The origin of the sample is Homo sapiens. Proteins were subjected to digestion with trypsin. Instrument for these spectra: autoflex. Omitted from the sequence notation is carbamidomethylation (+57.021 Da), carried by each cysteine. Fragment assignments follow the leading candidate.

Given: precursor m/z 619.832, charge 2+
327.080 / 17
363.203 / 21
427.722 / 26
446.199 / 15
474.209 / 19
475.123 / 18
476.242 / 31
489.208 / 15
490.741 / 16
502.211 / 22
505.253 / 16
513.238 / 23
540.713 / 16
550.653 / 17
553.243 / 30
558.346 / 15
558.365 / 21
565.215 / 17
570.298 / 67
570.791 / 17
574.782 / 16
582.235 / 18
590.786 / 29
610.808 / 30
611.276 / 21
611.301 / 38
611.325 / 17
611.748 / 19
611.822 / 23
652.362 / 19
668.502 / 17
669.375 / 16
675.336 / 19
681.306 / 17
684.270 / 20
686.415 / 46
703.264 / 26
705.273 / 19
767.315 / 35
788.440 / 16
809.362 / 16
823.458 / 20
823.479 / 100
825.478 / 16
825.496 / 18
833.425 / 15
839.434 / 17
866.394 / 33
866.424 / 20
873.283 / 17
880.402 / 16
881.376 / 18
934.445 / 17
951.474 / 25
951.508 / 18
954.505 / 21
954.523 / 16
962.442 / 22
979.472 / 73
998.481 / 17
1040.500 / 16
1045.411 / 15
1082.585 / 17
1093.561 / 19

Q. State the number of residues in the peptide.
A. Residue count: 11.

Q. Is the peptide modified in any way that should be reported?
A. No modifications to list.

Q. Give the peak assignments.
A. 558.365 is y5 | 686.415 is y6 | 823.479 is y7 | 954.523 is y8 | 1082.585 is y9 | 570.298 is y10++ | 681.306 is b6 | 809.362 is b7 | 866.394 is b8 | 979.472 is b9 | 962.442 is b9-NH3 | 951.474 is a9 | 611.325 is precursor-NH3++ | 611.822 is precursor-NH3++ isotope

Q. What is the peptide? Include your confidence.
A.
1. VGQMHQQGILK (99%)

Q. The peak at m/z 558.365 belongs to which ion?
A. m/z 558.365 is labelled y5, which refers to the last 5 residues (QGILK), charge 1+.

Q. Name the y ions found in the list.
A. y5, y6, y7, y8, y9 and y10.

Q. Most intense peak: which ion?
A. m/z 823.479 represents y7, namely the last 7 residues (HQQGILK), charge 1+.

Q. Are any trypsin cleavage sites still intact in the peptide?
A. Zero.